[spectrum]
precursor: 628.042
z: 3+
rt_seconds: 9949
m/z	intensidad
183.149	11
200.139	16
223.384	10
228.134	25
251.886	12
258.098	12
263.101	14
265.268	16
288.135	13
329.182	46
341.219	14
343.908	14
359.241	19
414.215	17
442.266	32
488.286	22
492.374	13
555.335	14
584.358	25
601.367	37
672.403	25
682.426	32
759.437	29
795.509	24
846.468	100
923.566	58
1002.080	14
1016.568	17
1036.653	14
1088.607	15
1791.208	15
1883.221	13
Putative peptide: KAVVIGGGLAGISSALELAR
Match probability: 0.99
Mods: none | Explained intensity: 63% | Bonds covered: 11 of 19 | Measured neutral mass: 1881.104 Da | Residues the ladder does not order: K1-A2, V3-G8, L18-R20
Matched peaks: 200.139: b2+, 228.134: int(IGG), 329.182: int(AGIS), 359.241: y3+, 488.286: y4+, 601.367: y5+, 672.403: y6+, 682.426: b8+, 759.437: y7+, 795.509: b9+, 846.468: y8+, 923.566: b11+, 1016.568: y10+, 1036.653: b12+

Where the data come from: Origin (species): Chlorobaculum tepidum TLS. Sample details: material: whole cell lysate; time: 40 hours post incubation. Digested with trypsin. The method of fragmentation was HCD.